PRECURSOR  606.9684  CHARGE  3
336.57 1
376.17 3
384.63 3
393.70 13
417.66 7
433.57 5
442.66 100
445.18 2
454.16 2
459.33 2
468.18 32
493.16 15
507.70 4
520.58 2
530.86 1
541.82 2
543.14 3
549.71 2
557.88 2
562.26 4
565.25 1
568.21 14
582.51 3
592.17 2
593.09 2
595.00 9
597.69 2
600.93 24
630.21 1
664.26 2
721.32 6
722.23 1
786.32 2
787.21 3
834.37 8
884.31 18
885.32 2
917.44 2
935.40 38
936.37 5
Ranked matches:
  [TMT6plex]-TFDQLTPDES[Phospho]K[TMT6plex] - 0.99
Modified residues: a TMT 6/10/11-plex tag on the N-terminus, phosphorylation on S10 and a TMT 6/10/11-plex tag on K11
Calculated mass: 1817.8854 Da
Matched intensity: 85%
Cleavages seen: 7 of 10
Source protein: Reticulocalbin-1 (RCN1, Q15293)
Location: 71-81
Taxon: Homo sapiens
Fragment assignments:
376.17  y1
393.70  y5-H3PO4^2
417.66  b5^2
433.57  y5-H2O^2
442.66  y5^2
445.18  y2-H3PO4
459.33  b6-H2O^2
468.18  b6^2
493.16  y6^2
507.70  b7-H2O^2
543.14  y2
593.09  b3
600.93  parent-H2O^3
721.32  b4
722.23  b4 iso1
786.32  y5-H3PO4
787.21  y4
834.37  b5
884.31  y5
885.32  y5 iso1
935.40  b6
936.37  b6 iso1

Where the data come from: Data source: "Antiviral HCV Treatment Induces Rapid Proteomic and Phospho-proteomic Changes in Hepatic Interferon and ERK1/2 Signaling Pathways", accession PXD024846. Species of origin: Homo sapiens. Lysates reduced, alkylated, methanol/chloroform precipitated, LysC/trypsin digested, TMT10plex labelled, pooled; Fe-NTA phosphopeptide enrichment; nanoLC C18 Orbitrap, SPS-MS3 (HCD) and a second HCD-MS2 ion-trap analysis. The sample: material: liver biopsy; clinical group: chronic hepatitis C virus infection; treatment: before and after direct-acting antiviral therapy mixed in TMT plex. Spectra from Orbitrap Fusion. The fragment scans are low resolution (about ±0.5 m/z).